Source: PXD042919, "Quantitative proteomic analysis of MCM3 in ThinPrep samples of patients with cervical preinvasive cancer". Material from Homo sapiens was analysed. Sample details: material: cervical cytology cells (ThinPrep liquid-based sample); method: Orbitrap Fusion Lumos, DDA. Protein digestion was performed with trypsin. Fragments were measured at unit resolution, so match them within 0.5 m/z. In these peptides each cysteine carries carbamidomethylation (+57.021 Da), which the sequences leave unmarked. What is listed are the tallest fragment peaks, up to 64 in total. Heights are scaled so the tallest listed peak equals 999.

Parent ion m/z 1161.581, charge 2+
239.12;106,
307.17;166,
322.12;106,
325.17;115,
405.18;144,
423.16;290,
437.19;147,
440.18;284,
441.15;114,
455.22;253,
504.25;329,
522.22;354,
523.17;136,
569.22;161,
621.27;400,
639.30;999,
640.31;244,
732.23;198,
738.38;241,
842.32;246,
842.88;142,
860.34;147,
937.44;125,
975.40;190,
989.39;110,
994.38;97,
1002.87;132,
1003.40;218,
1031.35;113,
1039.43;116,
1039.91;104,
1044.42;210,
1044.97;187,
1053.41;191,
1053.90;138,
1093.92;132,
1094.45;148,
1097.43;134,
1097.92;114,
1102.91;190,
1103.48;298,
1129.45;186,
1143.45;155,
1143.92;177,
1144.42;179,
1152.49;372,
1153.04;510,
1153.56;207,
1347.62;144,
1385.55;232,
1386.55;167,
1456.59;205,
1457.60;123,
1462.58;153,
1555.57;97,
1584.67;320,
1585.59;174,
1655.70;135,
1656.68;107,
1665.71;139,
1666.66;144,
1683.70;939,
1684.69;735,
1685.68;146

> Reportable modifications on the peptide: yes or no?
No, there is none to report.

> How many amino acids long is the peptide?
20 residues.

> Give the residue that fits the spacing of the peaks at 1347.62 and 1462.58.
Observed 114.96, residue mass 115.03, matched to aspartate (D).

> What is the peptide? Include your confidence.
1) KPVDEYKDCHLAQVPSHTVV	0.99

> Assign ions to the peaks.
b3-H2O 307.17
b3 325.17
b4-NH3 423.16
y4-H2O 437.19
b4 440.18
b4 isotope 441.15
y4 455.22
b5 569.22
y6-H2O 621.27
y6 639.30
y6 isotope 640.31
b6 732.23
y7 738.38
b7-H2O 842.32
b7 860.34
y9 937.44
b8 975.40
b17²⁺ 1002.87
b18²⁺ 1053.41
y19²⁺ 1097.43
precursor-H2O²⁺ 1152.49
y12 1347.62
b11 1385.55
b11 isotope 1386.55
b12 1456.59
b12 isotope 1457.60
y13 1462.58
b13 1584.67
b13 isotope 1585.59
a14 1655.70
b14-H2O 1665.71
b14-H2O isotope 1666.66
b14 1683.70
b14 isotope 1684.69

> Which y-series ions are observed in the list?
y4, y6, y7, y9, y12, y13 and y19.

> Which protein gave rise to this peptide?
Serotransferrin (TF, P02787), residues 252 to 271.

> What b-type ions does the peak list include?
b3, b4, b5, b6, b7, b8, b11, b12, b13, b14, b17 and b18.